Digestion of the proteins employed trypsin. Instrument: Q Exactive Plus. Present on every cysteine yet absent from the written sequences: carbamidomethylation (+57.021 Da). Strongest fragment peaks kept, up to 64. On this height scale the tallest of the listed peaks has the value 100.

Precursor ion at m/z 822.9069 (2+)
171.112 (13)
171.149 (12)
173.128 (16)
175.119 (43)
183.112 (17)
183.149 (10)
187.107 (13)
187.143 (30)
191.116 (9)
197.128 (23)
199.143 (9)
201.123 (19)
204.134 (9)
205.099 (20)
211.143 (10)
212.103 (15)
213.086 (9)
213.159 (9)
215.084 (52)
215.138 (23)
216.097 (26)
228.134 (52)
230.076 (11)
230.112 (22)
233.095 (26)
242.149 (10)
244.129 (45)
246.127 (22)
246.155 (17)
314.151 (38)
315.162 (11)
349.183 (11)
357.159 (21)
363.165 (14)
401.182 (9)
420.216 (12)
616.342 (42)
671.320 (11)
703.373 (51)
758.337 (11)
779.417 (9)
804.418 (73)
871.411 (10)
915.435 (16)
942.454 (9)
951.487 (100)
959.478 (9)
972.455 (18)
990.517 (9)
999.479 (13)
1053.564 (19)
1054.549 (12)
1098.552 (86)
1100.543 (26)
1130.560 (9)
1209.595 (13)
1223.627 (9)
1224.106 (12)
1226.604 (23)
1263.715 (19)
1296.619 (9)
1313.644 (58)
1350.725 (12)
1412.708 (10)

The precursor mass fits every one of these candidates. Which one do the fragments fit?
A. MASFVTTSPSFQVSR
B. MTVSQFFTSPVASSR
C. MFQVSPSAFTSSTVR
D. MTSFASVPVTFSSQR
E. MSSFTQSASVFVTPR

Best fit: B
The matched b and y ions number 1 for A, 13 for B, 1 for C, 3 for D and 1 for E.

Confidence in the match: high
Ions assigned: [(171.112, "int VA"), (173.128, "int TV-CO"), (175.119, "y1"), (183.112, "int TV-H2O"), (187.107, "int VS"), (197.128, "int PV"), (201.123, "int TV"), (205.099, "a2"), (215.084, "b2-H2O"), (216.097, "int SQ"), (233.095, "b2"), (314.151, "b3-H2O"), (315.162, "int VSQ"), (349.183, "y3"), (363.165, "int SQF"), (401.182, "b4-H2O"), (420.216, "y4"), (616.342, "y6"), (703.373, "y7"), (804.418, "y8"), (951.487, "y9"), (1098.552, "y10"), (1209.595, "y11-NH3"), (1226.604, "y11"), (1296.619, "b12"), (1313.644, "y12"), (1412.708, "y13")]